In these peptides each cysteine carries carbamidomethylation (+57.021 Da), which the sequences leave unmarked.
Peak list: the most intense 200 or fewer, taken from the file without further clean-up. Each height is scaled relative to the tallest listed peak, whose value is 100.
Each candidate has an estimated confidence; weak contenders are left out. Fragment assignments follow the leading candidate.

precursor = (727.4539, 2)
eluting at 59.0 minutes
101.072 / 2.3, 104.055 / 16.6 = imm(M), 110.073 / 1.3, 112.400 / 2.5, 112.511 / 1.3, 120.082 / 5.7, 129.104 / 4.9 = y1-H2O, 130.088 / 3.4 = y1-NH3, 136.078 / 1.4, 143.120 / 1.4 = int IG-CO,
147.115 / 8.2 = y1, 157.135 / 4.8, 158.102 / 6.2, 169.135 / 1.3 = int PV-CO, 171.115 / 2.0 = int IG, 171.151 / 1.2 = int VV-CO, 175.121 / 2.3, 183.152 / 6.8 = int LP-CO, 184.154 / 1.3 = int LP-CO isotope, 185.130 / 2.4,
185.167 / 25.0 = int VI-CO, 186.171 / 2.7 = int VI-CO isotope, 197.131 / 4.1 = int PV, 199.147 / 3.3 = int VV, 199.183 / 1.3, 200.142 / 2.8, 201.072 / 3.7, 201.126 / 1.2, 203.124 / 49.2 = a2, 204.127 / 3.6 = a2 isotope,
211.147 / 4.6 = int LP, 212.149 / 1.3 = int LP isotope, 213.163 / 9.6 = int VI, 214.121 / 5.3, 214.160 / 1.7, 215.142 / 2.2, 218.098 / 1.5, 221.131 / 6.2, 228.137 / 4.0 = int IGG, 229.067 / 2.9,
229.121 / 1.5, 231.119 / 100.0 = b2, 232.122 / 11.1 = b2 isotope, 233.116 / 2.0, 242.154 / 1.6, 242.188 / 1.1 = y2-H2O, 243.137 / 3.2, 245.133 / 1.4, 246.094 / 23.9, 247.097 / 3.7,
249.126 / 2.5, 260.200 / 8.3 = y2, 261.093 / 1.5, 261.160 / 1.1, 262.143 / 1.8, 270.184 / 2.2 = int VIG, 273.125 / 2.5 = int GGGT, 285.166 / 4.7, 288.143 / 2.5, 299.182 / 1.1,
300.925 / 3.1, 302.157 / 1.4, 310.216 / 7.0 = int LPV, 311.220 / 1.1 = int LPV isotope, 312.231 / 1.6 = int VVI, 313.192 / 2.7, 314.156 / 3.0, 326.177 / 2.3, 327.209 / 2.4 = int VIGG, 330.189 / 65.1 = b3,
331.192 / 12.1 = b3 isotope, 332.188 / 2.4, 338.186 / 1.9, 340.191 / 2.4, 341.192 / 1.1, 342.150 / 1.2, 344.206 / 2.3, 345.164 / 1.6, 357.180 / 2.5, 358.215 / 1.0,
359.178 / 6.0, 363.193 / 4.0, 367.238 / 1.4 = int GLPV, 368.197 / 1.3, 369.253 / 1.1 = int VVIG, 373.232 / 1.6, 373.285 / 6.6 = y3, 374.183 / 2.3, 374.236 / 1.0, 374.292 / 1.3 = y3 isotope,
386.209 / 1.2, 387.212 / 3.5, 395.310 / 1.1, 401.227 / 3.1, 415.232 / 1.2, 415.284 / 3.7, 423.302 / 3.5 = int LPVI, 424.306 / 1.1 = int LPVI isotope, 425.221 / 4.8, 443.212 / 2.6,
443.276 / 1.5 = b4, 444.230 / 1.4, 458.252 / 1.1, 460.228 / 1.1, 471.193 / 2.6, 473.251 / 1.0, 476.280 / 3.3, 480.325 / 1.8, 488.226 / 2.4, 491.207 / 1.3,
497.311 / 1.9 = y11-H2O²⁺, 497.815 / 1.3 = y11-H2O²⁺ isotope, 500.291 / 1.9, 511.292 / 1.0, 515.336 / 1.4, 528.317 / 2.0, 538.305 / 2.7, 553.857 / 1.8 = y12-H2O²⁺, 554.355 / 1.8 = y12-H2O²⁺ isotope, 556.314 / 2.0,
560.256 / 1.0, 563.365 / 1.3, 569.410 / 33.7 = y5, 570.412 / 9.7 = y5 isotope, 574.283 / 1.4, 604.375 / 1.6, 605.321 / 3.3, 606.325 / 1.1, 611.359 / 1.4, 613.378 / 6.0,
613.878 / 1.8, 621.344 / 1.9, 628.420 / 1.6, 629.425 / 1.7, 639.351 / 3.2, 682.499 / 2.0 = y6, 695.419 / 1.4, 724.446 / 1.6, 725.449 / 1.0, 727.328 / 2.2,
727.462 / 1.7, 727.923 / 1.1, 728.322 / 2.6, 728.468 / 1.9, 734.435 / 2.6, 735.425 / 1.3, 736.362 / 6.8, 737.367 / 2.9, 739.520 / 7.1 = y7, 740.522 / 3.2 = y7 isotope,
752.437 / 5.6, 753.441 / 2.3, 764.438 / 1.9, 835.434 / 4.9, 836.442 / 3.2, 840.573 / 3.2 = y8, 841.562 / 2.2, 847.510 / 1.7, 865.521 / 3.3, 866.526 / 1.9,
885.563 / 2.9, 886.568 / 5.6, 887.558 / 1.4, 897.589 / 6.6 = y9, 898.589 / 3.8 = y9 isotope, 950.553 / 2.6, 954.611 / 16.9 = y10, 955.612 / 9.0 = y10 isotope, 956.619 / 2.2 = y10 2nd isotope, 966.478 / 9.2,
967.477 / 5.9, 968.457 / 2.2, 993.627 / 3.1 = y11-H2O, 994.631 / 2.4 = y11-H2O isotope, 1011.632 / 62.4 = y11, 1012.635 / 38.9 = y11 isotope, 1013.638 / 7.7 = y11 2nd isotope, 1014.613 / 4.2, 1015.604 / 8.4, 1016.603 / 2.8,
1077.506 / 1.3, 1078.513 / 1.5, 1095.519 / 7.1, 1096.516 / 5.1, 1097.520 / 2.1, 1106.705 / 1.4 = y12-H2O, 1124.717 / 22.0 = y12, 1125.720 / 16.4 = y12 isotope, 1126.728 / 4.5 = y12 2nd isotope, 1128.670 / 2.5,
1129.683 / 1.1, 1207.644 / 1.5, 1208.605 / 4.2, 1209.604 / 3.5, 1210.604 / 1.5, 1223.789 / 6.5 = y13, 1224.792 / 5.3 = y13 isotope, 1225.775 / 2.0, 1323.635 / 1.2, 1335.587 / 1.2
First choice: MVVIGGGTGLPVILK
Conf.: 99%
Molecular formula: C67H120N16O17S
Calculated monoisotopic mass: 1452.8738 Da
Backbone bonds with an ion: 12 of 14
Protein match: Putative gluconeogenesis factor (RAK27_08760, A0AAW9K2P0)
Position in protein: 12-26
Precursor neutral mass: 1452.893 Da
Order not shown by the fragments: M1-V2, P11-V12
Further peaks fit a co-eluting peptide: MNLEMVMELTDK/2 at m/z 727.35, with b2 246.094, y2 262.143, b3 359.178, y3 363.193, y4 476.280, b4 488.226, y5 605.321, y6 736.362, y7 835.434, y8 966.478, y9 1095.519, y10 1208.605

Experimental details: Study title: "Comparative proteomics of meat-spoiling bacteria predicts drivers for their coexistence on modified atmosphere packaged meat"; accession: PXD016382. Proteins were digested with trypsin. Mass spectrometer: Q Exactive HF-X. Fragmentation method: HCD.